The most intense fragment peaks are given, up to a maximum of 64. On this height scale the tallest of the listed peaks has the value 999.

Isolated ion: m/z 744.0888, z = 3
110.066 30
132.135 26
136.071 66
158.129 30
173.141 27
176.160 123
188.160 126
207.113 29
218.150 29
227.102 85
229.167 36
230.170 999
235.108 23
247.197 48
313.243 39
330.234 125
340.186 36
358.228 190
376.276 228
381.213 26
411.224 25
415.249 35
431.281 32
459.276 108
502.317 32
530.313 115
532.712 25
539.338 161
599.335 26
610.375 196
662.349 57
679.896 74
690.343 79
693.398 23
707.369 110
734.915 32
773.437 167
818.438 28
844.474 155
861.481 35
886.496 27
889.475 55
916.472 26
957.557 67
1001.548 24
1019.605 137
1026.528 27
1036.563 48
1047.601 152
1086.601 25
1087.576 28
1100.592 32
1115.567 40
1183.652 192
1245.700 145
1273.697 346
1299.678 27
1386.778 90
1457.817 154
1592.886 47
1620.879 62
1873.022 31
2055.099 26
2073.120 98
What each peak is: y1 at 376.276 | y2 at 539.338 | y3 at 610.375 | y4 at 773.437 | y5 at 844.474 | y6 at 957.557 | y7 at 1086.601 | y8 at 1183.652 | y11 2+ at 886.496 | y12 at 1873.022 | b1 at 358.228 | b2 at 459.276 | b3 at 530.313 | b4 at 690.343 | b5 at 1047.601 | b7 at 1273.697 | b8 at 1386.778 | b9 at 1457.817 | b10 at 1620.879 | a1 at 330.234 | a2 at 431.281 | a3 at 502.317 | a4 at 662.349 | a5 at 1019.605 | a7 at 1245.700 | a10 at 1592.886 | internal-AY-CO at 207.113 | internal-PE at 227.102 | internal-AY at 235.108 | internal-PEI at 340.186 | internal-PEIA at 411.224 | whole tag at 230.170
Sequence: (+229.16)-QTAC(+57.02)K(+229.16)PEIAYAYK(+229.16) (0.99)
PTMs: a TMT 6/10/11-plex tag on the N-terminus, carbamidomethylation on C4, a TMT 6/10/11-plex tag on K5 and a TMT 6/10/11-plex tag on K13
Molecular formula: C93[13C]12H167N20[15N]3O27S
Precursor mass error: +0.4 ppm
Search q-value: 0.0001
From protein: Complement C5 (C5, P01031)
Observed mass: 2229.245 Da

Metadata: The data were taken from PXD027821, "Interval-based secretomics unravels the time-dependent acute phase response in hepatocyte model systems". Sampled organism(s): Homo sapiens. Protease for the digest: trypsin. Data were collected on Q Exactive.